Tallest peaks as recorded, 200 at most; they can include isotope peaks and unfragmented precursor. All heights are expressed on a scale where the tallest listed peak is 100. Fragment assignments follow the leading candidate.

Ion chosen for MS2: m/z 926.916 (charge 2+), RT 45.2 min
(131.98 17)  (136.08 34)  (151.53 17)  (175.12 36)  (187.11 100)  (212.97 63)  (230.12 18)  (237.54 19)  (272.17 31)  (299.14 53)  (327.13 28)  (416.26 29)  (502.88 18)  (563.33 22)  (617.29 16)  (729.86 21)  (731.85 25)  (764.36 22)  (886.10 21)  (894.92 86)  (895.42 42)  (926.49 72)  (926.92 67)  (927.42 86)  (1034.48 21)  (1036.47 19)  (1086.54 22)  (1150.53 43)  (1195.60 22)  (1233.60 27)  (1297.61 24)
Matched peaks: 136.08 = Imm-Y; 175.12 = y(1); 299.14 = a(2); 327.13 = b(2); 416.26 = y(3); 563.33 = y(4); 894.92 = precursor-64^2+; 895.42 = precursor-64^2+ isotope; 926.92 = precursor^2+; 927.42 = precursor^2+ isotope; 1086.54 = y(9)-64; 1150.53 = y(9); 1233.60 = y(10)-64; 1297.61 = y(10)
Ranking:
  YYTQFSDHM[+15.9949]TFLQR: 90%
Formula: C84H117N21O25S | Cleavages seen: 6 of 13 | Order taken from the database: T3-Q4, S6-T10, L12-Q13

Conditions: Biological source: Bos taurus. Conditions of this sample: strain: German Holstein; material: kidney cortex and medulla; medium: total mixed ration, 15% crude protein. Proteolysis was carried out with trypsin. The data come from Q Exactive HF.